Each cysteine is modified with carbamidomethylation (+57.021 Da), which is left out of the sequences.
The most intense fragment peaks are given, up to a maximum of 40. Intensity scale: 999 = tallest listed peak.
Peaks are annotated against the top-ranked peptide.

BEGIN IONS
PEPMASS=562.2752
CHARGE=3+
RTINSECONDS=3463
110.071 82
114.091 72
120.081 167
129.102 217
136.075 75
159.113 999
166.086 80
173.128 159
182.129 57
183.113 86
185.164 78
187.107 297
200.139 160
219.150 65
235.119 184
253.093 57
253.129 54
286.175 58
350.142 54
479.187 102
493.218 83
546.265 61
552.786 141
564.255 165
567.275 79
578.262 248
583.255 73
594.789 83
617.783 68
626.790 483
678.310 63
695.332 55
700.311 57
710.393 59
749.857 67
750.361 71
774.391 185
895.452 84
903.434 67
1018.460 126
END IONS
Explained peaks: 159.113 = a2, 626.790 = y11²⁺, 187.107 = b2, 578.262 = y10²⁺, 774.391 = y7, 235.119 = internal PH, 120.081 = imm F, 564.255 = y5, 1018.460 = y9, 479.187 = internal PHDE, 594.789 = y11-CH4SO²⁺, 493.218 = y4, 110.071 = imm H, 750.361 = y13²⁺ 13C, 617.783 = y11-H2O²⁺, 749.857 = y13²⁺, 903.434 = y8, 546.265 = y10-CH4SO²⁺, 710.393 = y7-CH4SO, 286.175 = b3, 253.093 = internal HD
First choice: SVVFPHDEPLAGRNM[Oxidation]
Posterior probability: 99%
Modifications: oxidation on M15
Calculated monoisotopic mass: 1683.8039 Da
Intensity explained: 68%
Backbone bonds with an ion: 9 of 14
Protein's organism: Homo sapiens
Measured neutral mass: 1683.804 Da
Order not shown by the fragments: S1-V2, P9-L10, G12-M15

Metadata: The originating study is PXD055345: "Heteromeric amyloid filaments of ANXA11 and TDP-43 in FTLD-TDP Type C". The sample was taken from Homo sapiens. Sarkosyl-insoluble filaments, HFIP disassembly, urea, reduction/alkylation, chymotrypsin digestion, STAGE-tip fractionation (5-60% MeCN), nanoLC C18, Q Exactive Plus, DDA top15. Sample conditions: material: prefrontal cortex, sarkosyl-insoluble filament extract; clinical group: FTLD-TDP type C; extract: sarkosyl-insoluble, chymotrypsin digest; fraction: 2. Protease: chymotrypsin. Setup: Q Exactive Plus, HCD.